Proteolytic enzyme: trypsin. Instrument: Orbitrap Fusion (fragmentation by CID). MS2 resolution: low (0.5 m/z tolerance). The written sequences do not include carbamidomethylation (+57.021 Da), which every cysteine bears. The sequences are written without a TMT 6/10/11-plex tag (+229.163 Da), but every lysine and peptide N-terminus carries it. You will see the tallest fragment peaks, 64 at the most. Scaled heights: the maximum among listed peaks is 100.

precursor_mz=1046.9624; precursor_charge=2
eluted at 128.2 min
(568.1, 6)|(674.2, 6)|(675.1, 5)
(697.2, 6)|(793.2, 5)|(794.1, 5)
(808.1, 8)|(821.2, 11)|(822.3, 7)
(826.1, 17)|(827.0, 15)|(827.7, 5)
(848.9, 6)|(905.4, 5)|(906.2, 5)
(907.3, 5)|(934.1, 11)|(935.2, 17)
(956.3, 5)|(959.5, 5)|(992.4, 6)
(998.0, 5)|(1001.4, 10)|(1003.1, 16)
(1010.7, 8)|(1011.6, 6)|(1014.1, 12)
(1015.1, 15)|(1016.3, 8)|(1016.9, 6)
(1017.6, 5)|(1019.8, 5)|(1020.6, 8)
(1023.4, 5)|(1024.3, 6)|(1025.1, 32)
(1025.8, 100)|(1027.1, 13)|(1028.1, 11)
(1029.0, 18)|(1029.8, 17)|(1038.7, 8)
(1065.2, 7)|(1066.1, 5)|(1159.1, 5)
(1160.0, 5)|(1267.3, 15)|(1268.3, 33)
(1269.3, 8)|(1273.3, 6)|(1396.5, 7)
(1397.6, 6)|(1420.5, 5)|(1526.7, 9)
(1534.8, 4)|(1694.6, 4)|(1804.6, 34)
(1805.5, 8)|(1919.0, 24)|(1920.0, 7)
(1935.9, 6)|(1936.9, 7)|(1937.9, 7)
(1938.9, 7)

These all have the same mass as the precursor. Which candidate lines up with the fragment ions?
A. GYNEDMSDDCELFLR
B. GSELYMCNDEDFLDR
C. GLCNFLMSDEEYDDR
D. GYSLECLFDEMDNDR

Best fit: C
Matched b and y ions per candidate: 4 for A, 3 for B, 12 for C and 2 for D.

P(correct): 0.99
Explained peaks: 568.1 (y4) | 697.2 (y5) | 826.1 (y6) | 1159.1 (y9) | 674.2 (b4) | 821.2 (b5) | 934.1 (b6) | 1065.2 (b7) | 1267.3 (b9) | 1396.5 (b10) | 808.1 (y6-H2O) | 793.2 (a5) | 906.2 (a6) | 1038.7 (precursor-NH3(2+)) | 822.3 (b5 iso1) | 1066.1 (b7 iso1) | 1397.6 (b10 iso1)